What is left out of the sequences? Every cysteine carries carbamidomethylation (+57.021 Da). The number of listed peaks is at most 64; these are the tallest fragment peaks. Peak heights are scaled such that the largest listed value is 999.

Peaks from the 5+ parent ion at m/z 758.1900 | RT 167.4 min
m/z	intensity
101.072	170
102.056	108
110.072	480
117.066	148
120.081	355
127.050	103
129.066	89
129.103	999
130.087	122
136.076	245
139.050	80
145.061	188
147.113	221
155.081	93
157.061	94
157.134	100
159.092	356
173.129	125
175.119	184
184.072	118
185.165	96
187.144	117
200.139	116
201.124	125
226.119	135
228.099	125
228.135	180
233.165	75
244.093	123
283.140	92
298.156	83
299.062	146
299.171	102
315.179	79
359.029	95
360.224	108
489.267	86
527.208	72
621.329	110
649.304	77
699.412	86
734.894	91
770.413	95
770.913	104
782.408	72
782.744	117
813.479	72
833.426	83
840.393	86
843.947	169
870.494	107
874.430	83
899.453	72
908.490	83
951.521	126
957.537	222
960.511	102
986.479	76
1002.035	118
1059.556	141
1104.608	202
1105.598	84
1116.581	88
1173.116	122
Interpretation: GSGGEWKGPQVSSALNLDTSKFAGGLHFSGPKVEGGVK with an M+1 precursor
Confidence: 85%
Other possibilities: -
Calculated mass: 3784.9173 Da | Share of listed intensity explained: 72% | Backbone bonds with an ion: 17 of 37 | From protein: Neuroblast differentiation-associated protein AHNAK (AHNAK, Q09666) | Position in protein: 5592-5629 | Protein's organism: Homo sapiens
What each peak is:
m/z 101.072: imm Q
m/z 102.056: imm E
m/z 110.072: imm H
m/z 117.066: a2
m/z 120.081: imm F
m/z 127.050: b2-H2O
m/z 129.066: internal AG
m/z 129.103: y1-H2O
m/z 130.087: y1-NH3
m/z 145.061: b2
m/z 147.113: y1
m/z 155.081: internal GP
m/z 159.092: imm W
m/z 184.072: b3-H2O
m/z 200.139: internal QV-CO
m/z 226.119: internal PQ
m/z 228.135: internal QV
m/z 244.093: internal GGE
m/z 283.140: internal GPQ
m/z 299.171: internal ALN
m/z 315.179: internal WK
m/z 360.224: y4
m/z 489.267: y5
m/z 621.329: y12++
m/z 699.412: y7-NH3
m/z 734.894: y15++
m/z 770.413: y16++
m/z 770.913: y16++ isotope
m/z 782.408: y23+++
m/z 782.744: y23+++ isotope
m/z 813.479: y8
m/z 843.947: y17++
m/z 870.494: y9
m/z 951.521: y19++
m/z 957.537: y10
m/z 986.479: b20++
m/z 1002.035: y20++
m/z 1059.556: y21++
m/z 1104.608: y11
m/z 1173.116: y23++

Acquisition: Sample origin: Homo sapiens. Conditions of this sample: material: peripheral blood mononuclear cells; treatment: untreated control; extract: cytoplasmic proteins; method: LC-MS/MS, Q Exactive. Proteins were proteolysed with trypsin. Fragmented using HCD.